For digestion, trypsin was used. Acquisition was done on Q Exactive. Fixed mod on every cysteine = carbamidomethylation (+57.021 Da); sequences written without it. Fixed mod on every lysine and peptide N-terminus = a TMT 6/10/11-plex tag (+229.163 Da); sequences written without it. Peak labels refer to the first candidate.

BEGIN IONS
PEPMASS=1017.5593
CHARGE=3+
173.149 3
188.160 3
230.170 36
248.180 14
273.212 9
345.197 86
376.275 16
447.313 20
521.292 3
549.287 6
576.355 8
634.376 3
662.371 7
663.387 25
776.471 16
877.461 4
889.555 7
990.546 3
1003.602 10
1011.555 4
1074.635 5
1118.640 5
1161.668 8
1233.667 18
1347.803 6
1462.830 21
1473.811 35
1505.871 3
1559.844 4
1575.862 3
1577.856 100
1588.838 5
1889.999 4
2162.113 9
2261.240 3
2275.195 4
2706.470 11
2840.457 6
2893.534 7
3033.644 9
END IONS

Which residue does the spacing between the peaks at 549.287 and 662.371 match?
The spacing of 113.084 matches leucine or isoleucine (L/I), whose residue mass is 113.084.

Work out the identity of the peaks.
b10 = 1577.856, b1 = 345.197, whole tag = 230.170, y12 = 1473.811, y4 = 663.387, b9 = 1462.830, y2 = 447.313, y1 = 376.275, y5 = 776.471, y21 = 2706.470, y7 = 1003.602, b16 = 2162.113, y3 = 576.355, y9 = 1161.668, y6 = 889.555, b4 = 662.371, b3 = 549.287, b8 = 1347.803, y8 = 1074.635, y13 = 1588.838, b17 = 2275.195, b13 = 1889.999, p-H2O³⁺ = 1011.555, b6 = 877.461, b10-H2O = 1559.844, a4 = 634.376, a3 = 521.292, y17 = 2261.240, b7 = 990.546

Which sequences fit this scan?
N[Deamidated]GFIQSLKDDPSQSANLLSEAK
Match confidence: confident

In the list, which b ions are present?
b1, b3, b4, b6, b7, b8, b9, b10, b13, b16 and b17.

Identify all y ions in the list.
y1, y2, y3, y4, y5, y6, y7, y8, y9, y12, y13, y17 and y21.

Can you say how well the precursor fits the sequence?
By calculation the m/z is 1017.5586, which means an error of +0.7 ppm.

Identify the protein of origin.
Immunoglobulin G-binding protein A (spa, P0A015), residues 181 to 202.